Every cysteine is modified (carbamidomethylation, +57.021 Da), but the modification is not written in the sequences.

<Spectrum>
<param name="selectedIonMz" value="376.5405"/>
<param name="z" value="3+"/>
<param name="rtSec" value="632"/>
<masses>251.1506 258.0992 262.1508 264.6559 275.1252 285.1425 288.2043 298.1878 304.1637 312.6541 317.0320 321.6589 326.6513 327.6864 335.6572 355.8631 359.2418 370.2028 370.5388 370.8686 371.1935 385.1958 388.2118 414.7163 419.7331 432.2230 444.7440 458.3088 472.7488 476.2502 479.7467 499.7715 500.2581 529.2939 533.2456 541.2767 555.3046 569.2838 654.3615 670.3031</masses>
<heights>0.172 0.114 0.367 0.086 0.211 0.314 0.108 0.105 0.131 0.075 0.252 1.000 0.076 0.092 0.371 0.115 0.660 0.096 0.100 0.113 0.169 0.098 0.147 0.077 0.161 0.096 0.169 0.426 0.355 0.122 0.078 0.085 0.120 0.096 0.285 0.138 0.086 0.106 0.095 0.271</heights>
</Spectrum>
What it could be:
1. FRNDHVALR (prob. 99%)
Mods: none; Molecular formula: C49H78N18O13; Theoretical neutral mass: 1126.5996 Da; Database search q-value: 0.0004; Species: Myxococcus xanthus; Order not shown by the fragments: F1-D4, L8-R9
Fragment annotation: 288.2043 [y2], 359.2418 [y3], 458.3088 [y4], 298.1878 [y5²⁺], 533.2456 [b4], 670.3031 [b5], 335.6572 [b5²⁺], 385.1958 [b6²⁺], 326.6513 [b5-H2O²⁺], 370.5388 [p-H2O³⁺], 370.8686 [p-NH3³⁺]

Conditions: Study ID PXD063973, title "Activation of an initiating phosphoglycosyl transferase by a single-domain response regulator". Origin (species): Myxococcus xanthus DK 1622. Sample conditions: strain: DK1622 background; material: cells. The protein sample was treated with trypsin for digestion. Fragmentation was carried out by HCD, with Orbitrap Exploris 480 as the instrument.